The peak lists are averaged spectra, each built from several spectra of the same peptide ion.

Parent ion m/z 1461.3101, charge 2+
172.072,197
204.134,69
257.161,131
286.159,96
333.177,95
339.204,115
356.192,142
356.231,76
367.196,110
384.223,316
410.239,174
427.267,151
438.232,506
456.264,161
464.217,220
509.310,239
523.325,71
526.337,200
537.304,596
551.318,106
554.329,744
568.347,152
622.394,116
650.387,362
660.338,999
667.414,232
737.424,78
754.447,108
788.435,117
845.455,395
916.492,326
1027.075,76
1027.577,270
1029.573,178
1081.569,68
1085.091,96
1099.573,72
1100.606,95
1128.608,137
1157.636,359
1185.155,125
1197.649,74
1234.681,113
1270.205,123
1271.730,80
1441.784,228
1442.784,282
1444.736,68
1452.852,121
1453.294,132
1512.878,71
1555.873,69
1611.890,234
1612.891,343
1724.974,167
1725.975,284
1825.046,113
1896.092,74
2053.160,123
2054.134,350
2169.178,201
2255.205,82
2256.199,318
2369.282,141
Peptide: GNLVAVISN(+0.98)GTAVLGLGNIGALAGKPVMEGK, probability 98%
Molecular formula: C128H221N35O40S
Backbone bonds with an ion: 19 of 30
From protein: NADP-dependent malic enzyme (maeB, P76558)
Species: Escherichia coli
Order not fixed by the main ion series: G1-N2, L3-V4, A5-V6, G10-V13, G15-L16, G17-I19, P26-V27, G30-K31
Peak assignments:
172.072,197 b2
204.134,69 y2
257.161,131 a3
286.159,96 ?
333.177,95 y3
339.204,115 ?
356.192,142 internal NIGA
356.231,76 a4
367.196,110 b4-NH3
384.223,316 b4
410.239,174 ?
427.267,151 ?
438.232,506 b5-NH3
456.264,161 internal KPVM
464.217,220 y4
509.310,239 ?
523.325,71 ?
526.337,200 a6
537.304,596 b6-NH3
551.318,106 ?
554.329,744 b6
568.347,152 ?
622.394,116 ?
650.387,362 b7-NH3
660.338,999 y6
667.414,232 b7
737.424,78 b8-NH3
754.447,108 b8
788.435,117 y7
845.455,395 y8
916.492,326 y9
1027.075,76 y22²⁺
1027.577,270 ?
1029.573,178 y10
1081.569,68 ?
1085.091,96 ?
1099.573,72 ?
1100.606,95 y11
1128.608,137 ?
1157.636,359 y12
1185.155,125 ?
1197.649,74 b13
1234.681,113 ?
1270.205,123 ?
1271.730,80 ?
1441.784,228 y15
1442.784,282 y15 13C
1444.736,68 ?
1452.852,121 ?
1453.294,132 ?
1512.878,71 ?
1555.873,69 ?
1611.890,234 y17
1612.891,343 y17 13C
1724.974,167 y18
1725.975,284 y18 13C
1825.046,113 ?
1896.092,74 ?
2053.160,123 y22
2054.134,350 ?
2169.178,201 ?
2255.205,82 y24
2256.199,318 ?
2369.282,141 ?

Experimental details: This sample is of Escherichia coli origin. How were the ions fragmented? By HCD.